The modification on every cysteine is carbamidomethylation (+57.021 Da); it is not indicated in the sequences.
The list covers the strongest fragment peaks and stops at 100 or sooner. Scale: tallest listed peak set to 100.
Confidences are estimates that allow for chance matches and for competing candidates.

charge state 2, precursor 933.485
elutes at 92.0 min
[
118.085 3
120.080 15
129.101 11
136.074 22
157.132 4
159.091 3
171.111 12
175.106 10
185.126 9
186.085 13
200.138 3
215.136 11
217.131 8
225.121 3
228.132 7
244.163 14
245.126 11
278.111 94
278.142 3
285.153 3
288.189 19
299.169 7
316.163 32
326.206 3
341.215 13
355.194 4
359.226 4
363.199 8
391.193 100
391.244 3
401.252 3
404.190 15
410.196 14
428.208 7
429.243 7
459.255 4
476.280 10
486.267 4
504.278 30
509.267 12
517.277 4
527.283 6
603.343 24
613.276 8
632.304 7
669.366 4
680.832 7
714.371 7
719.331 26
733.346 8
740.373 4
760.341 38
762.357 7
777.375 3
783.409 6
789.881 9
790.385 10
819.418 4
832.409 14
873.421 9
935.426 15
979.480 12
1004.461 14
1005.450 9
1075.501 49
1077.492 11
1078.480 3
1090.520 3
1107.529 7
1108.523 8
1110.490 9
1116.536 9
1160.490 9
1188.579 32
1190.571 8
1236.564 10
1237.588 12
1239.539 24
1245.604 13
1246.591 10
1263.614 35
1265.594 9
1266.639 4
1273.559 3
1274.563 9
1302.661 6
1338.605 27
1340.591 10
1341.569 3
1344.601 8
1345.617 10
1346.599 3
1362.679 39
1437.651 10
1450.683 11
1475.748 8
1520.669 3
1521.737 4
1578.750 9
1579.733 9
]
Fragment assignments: y1 at 118.085, y2 at 175.106, y3 at 288.189, y4 at 359.226, y6 at 603.343, y12 at 1362.679, y13 at 1475.748, b2 at 278.111, b3 at 391.193, b4 at 504.278, b9 at 1116.536, b10 at 1263.614, b10²⁺ at 632.304, b11²⁺ at 680.832, b13 at 1578.750, b13²⁺ at 789.881, y4-H2O at 341.215, b4-H2O at 486.267, b10-H2O at 1245.604, b10-NH3 at 1246.591, a3 at 363.199, a4 at 476.280, internal PFA at 316.163, internal PEK at 355.194, internal PFAL at 429.243, internal PEKEE at 613.276, internal PEKEEF at 760.341, F immonium at 120.080, Y immonium at 136.074, b13²⁺ isotope at 790.385
Likeliest peptide: YNILPEKEEFPFALGV, almost certain, 99%
Modified residues: none | Elemental formula: C90H132N18O25 | Matched intensity: 48% | Bonds covered: 10 of 15 | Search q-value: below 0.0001 | Taxon: Homo sapiens | Specificity: one end was not made by the enzyme | Order taken from the database: Y1-N2, P5-E9

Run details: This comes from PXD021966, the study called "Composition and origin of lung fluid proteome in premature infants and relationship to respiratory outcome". The sample is from Homo sapiens. Cleaved with trypsin. Fragmentation: HCD; instrument: Q Exactive.